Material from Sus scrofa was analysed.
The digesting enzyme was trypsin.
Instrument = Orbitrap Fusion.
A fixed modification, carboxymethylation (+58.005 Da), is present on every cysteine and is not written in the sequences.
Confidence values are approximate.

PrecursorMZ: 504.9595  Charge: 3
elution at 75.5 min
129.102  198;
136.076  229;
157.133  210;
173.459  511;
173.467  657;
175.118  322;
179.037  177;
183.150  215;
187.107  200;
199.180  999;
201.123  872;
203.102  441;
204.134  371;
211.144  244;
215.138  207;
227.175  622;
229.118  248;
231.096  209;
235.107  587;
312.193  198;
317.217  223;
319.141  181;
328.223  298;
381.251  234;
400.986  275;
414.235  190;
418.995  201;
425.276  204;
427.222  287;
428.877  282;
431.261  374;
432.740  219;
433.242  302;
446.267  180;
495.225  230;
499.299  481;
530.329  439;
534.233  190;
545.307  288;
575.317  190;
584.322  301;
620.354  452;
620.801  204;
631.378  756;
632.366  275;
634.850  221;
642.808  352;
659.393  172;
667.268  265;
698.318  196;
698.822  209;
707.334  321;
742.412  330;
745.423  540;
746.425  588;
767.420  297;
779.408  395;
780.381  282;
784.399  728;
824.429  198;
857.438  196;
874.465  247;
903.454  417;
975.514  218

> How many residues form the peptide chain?
Its length is 14 residues.

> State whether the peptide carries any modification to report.
No reportable modification.

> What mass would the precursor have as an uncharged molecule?
Neutral mass = 3 × (m/z − 1.00728) = 1511.857 Da.

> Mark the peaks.
y(2) +GK	204.134
y(3) +L	317.217
y(4) +N	431.261
y(5) +V	530.329
y(6) +T	631.378
y(8) +DQ	874.465
y(9) +T	975.514
b(2) +IL	227.175
b(3) +T	328.223
b(4) +P	425.276
y(1)-H2O	129.102
y(2)-NH3	187.107
y(4)-NH3	414.235
y(7)-NH3	742.412
y(8)-NH3	857.438
y(11)-H2O 2+	584.322
y(12)-H2O 2+	634.850
a(2)	199.180
LTP internal	312.193

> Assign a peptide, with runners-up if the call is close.
ILTPLTDQTVNLGK (99%)

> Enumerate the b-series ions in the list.
b2, b3 and b4.

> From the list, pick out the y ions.
y2, y3, y4, y5, y6, y8 and y9.